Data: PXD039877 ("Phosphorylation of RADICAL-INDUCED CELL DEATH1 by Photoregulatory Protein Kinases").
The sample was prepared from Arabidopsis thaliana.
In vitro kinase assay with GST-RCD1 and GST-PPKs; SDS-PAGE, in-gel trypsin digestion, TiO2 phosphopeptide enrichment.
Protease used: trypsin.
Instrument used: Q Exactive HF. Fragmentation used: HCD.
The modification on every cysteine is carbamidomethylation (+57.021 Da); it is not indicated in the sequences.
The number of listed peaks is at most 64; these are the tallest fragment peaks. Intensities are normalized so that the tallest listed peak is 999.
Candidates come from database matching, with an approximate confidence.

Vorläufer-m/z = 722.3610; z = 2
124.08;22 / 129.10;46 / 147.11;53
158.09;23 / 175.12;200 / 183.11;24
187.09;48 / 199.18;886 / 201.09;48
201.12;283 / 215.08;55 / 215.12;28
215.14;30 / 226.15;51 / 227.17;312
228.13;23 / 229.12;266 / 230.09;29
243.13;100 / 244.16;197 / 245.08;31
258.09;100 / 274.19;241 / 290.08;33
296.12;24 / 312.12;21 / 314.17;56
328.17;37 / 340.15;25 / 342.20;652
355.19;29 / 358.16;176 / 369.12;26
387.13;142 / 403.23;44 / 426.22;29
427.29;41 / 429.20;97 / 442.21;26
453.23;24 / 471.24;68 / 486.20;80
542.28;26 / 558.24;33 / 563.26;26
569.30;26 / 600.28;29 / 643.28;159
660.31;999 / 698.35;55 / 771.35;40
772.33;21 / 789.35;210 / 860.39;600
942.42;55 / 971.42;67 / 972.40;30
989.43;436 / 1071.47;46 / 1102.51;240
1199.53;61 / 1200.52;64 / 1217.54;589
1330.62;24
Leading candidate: LIDLEAEPCEVR 99%
Chemical formula: C61H102N16O22S
Calculated mass: 1442.7075 Da
Cleavages seen: 11 of 11
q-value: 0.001
Measured neutral mass: 1442.707 Da
Matched peaks: 660.31 y5 | 199.18 a2 | 342.20 b3 | 860.39 y7 | 1217.54 y10 | 989.43 y8 | 227.17 b2 | 201.12 int. ID-CO | 229.12 int. ID | 274.19 y2 | 1102.51 y9 | 789.35 y6 | 175.12 y1 | 358.16 int. DLE | 643.28 y5-NH3 | 387.13 int. EPC | 258.09 int. PC | 243.13 int. LE | 429.20 int. DLEA | 486.20 int. PCEV | 471.24 int. IDLE | 971.42 y8-H2O | 1200.52 y10-NH3 | 1199.53 y10-H2O | 314.17 int. LEA | 201.09 int. EA | 403.23 y3 | 771.35 y6-H2O | 290.08 int. CE | 215.14 int. LE-CO | 972.40 y8-NH3 | 230.09 int. PC-CO | 369.12 int. EPC-H2O | 563.26 y4 | 340.15 int. DLE-H2O | 1330.62 y11 | 158.09 y1-NH3 | 772.33 y6-NH3